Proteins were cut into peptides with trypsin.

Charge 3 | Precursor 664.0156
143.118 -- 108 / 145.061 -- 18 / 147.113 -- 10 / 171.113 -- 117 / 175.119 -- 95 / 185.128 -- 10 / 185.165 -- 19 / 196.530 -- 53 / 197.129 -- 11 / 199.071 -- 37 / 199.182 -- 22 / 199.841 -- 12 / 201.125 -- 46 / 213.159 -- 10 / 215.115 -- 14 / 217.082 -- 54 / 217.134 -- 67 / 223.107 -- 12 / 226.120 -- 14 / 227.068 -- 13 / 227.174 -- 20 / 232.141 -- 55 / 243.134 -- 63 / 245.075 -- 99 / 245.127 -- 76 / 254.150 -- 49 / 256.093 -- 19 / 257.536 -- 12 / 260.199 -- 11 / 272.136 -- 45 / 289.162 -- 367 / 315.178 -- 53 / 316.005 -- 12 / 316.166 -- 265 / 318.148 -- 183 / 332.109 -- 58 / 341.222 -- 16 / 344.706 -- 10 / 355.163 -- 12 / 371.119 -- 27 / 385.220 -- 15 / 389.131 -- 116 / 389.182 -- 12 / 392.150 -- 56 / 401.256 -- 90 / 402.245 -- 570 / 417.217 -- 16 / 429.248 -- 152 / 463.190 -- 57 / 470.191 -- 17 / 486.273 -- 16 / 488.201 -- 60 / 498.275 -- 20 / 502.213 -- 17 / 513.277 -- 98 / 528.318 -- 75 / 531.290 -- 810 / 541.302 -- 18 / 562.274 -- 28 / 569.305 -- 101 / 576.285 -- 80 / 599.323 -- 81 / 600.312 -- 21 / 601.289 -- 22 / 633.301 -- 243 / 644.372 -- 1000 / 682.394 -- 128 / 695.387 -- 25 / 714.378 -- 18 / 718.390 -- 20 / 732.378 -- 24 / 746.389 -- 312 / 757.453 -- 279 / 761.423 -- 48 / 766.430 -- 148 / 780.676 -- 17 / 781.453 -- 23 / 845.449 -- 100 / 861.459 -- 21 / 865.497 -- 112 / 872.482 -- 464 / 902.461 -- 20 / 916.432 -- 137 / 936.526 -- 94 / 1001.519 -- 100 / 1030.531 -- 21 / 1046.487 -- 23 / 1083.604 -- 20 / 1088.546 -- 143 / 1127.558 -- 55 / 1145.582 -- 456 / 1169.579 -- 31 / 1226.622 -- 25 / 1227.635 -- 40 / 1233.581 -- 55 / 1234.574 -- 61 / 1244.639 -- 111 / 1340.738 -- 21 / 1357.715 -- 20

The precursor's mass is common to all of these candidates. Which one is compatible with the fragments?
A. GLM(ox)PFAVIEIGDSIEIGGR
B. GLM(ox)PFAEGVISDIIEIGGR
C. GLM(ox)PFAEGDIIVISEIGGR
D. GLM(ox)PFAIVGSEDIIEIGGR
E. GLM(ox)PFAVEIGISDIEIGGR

D, GLM(ox)PFAIVGSEDIIEIGGR. The b and y ion matches total 14 for A, 14 for B, 10 for C, 20 for D and 12 for E.

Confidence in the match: 99%
Peak labels:
143.12,a2
145.06,internal GS
171.11,b2
175.12,y1
185.13,internal AI
185.17,internal IV-CO
199.07,internal SE-H2O
199.18,internal II-CO
213.16,internal IV
215.12,y2-NH3
217.08,internal SE
217.13,internal PF-CO
227.07,internal ED-H2O
227.17,internal II
232.14,y2
243.13,internal IE
245.08,internal ED
245.13,internal PF
254.15,b3-CH4SO
272.14,y3-NH3
289.16,y3
316.17,internal PFA
318.15,b3
332.11,internal SED
385.22,y4-NH3
389.13,internal GSED
402.25,y4
429.25,internal PFAI
513.28,y5-H2O
528.32,internal PFAIV
531.29,y5
562.27,b5
569.31,b6-CH4SO
633.30,b6
644.37,y6
682.39,b7-CH4SO
718.39,a7
746.39,b7
757.45,y7
845.45,b8
872.48,y8
1001.52,y9
1088.55,y10
1127.56,y11-H2O
1145.58,y11
1169.58,b12-CH4SO
1226.62,y12-H2O
1227.64,y12-NH3
1233.58,b12
1234.57,b12 iso1
1244.64,y12
1357.72,y13